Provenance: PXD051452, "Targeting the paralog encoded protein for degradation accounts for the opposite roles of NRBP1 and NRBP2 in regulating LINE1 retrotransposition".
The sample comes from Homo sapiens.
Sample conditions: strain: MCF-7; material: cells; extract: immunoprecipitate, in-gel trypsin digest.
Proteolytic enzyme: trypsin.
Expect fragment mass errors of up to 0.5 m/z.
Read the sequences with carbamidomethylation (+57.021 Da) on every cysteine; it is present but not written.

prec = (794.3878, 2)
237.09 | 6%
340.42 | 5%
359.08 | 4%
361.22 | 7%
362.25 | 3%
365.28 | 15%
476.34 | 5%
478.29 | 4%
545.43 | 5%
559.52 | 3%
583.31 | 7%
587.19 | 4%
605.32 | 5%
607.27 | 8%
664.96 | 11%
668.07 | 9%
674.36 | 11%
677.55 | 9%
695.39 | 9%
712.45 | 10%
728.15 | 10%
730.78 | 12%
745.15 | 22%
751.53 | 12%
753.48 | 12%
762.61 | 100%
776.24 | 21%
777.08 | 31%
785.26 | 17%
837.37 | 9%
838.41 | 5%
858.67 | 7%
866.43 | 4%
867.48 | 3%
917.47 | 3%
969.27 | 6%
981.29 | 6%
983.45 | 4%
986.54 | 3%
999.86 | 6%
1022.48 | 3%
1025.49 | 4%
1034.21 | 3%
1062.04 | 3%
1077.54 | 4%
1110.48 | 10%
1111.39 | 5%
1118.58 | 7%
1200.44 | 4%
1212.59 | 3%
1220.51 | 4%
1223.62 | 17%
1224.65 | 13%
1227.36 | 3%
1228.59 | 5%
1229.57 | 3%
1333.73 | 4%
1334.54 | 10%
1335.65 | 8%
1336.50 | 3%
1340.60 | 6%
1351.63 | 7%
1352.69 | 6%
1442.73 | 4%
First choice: VHQLEDDKM(+15.99)DITK (0.99)
Mods: oxidation on M9 | Theoretical neutral mass: 1586.7610 Da | Mass error: +0.0 ppm | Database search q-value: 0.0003 | Protein: Thyroid receptor-interacting protein 11 (TRIP11, Q15643) | Location: 543-555 | Protein's organism: Homo sapiens | Order not fixed by the main ion series: K8-M9, T12-K13
Peak assignments: b(2) (237.09) | y(3) (361.22) | b(3) (365.28) | y(4) (476.34) | b(4) (478.29) | y(5)-H2O (605.32) | b(5) (607.27) | b(12)-H2O^2+ (712.45) | y(12)^2+ (745.15) | y(6) (751.53) | prec-H2O^2+ (785.26) | b(7) (837.37) | b(7) isotope (838.41) | y(7) (866.43) | y(9) (1110.48) | y(9) isotope (1111.39) | y(10) (1223.62) | y(10) isotope (1224.65) | y(11)-H2O (1333.73) | y(11)-NH3 (1334.54) | y(11)-NH3 isotope (1335.65) | b(11) (1340.60) | y(11) (1351.63) | y(11) isotope (1352.69)